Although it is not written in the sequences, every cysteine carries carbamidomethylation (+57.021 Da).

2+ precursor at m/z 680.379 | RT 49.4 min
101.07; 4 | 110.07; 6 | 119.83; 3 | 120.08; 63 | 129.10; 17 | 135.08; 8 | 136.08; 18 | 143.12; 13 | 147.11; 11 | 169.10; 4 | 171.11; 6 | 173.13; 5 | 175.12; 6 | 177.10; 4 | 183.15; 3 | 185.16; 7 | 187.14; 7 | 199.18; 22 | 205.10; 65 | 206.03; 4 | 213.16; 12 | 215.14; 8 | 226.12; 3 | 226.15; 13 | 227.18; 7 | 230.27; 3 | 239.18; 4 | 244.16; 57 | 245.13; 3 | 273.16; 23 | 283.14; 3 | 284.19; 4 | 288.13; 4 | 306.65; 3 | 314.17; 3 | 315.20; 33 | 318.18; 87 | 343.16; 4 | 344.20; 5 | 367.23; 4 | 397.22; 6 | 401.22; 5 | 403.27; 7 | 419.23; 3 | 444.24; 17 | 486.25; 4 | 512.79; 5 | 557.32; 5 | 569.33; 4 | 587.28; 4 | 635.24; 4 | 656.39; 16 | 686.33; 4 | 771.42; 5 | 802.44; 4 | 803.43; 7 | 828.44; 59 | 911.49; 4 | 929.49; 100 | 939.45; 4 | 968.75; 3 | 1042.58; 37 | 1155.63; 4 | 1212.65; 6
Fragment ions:
| m/z | ion |
|---|---|
| 147.11 | y1 +K |
| 244.16 | y2 +P |
| 315.20 | y3 +A |
| 444.24 | y4 +E |
| 656.39 | y6 +VL |
| 771.42 | y7 +D |
| 828.44 | y8 +G |
| 929.49 | y9 +T |
| 1042.58 | y10 +L |
| 205.10 | b2 +FG |
| 318.18 | b3 +L |
| 803.43 | b8 |
| 129.10 | y1-18 |
| 226.15 | y2-18 |
| 512.79 | y10-18^2 |
| 569.33 | y11-18^2 |
| 177.10 | a2 |
| 143.12 | int(GL-28) |
| 169.10 | int(AP) |
| 171.11 | int(GL) |
| 185.16 | int(VL-28) |
| 187.14 | int(LT-28) |
| 199.18 | int(LL-28) |
| 213.16 | int(VL) |
| 215.14 | int(LT) |
| 227.18 | int(LL) |
| 284.19 | int(GLL) |
| 314.17 | int(LEA) |
| 120.08 | F immonium |
Leading candidate: FGLLTGDVLEAPK (confidence 0.99)
Theoretical neutral mass: 1358.7446 Da
Bonds covered: 11 of 12
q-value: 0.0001
Protein match: XPG N-terminal domain-containing protein (TGGT1_212250, S7UVX9)
Location: 535-547
Stretches of unproven order: F1-G2

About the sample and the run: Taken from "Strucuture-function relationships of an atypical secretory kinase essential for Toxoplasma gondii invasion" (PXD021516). Species: Toxoplasma gondii GT1. Digestion enzyme: trypsin. MS used: Q Exactive Plus.